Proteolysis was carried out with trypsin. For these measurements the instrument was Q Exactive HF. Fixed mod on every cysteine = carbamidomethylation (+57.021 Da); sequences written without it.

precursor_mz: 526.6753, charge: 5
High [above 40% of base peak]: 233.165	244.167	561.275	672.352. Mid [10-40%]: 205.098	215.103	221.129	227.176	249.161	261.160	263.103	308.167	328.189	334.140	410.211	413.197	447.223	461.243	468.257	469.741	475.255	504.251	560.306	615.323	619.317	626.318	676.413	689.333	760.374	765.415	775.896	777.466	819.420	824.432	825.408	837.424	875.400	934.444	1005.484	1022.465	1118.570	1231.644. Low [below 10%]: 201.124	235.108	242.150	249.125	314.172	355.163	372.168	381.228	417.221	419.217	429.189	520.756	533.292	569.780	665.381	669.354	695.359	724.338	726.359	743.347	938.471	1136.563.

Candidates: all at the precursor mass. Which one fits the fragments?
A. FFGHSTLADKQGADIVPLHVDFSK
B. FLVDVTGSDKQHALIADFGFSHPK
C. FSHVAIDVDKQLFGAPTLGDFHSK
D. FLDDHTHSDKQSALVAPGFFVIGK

B. The matched b and y ions number 0 for A, 14 for B, 3 for C and 1 for D.

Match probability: 99%
Interpreted peaks:
* 244.167 = y2
* 381.228 = y3
* 468.257 = y4
* 615.323 = y5
* 308.167 = y5++
* 672.352 = y6
* 410.211 = y7++
* 1005.484 = y9
* 1118.570 = y10
* 1231.644 = y11
* 261.160 = b2
* 475.255 = b4
* 819.420 = b8
* 934.444 = b9
* 775.896 = y14-NH3++
* 233.165 = a2
* 201.124 = int(VT)
* 205.098 = int(FG)
* 215.103 = int(VD)
* 227.176 = int(LI)
* 235.108 = int(FS)
* 263.103 = int(DF)
* 314.172 = int(VDV)
* 328.189 = int(LVD)
* 334.140 = int(ADF)
* 372.168 = int(FSH)
* 429.189 = int(GFSH)
* 447.223 = int(IADF)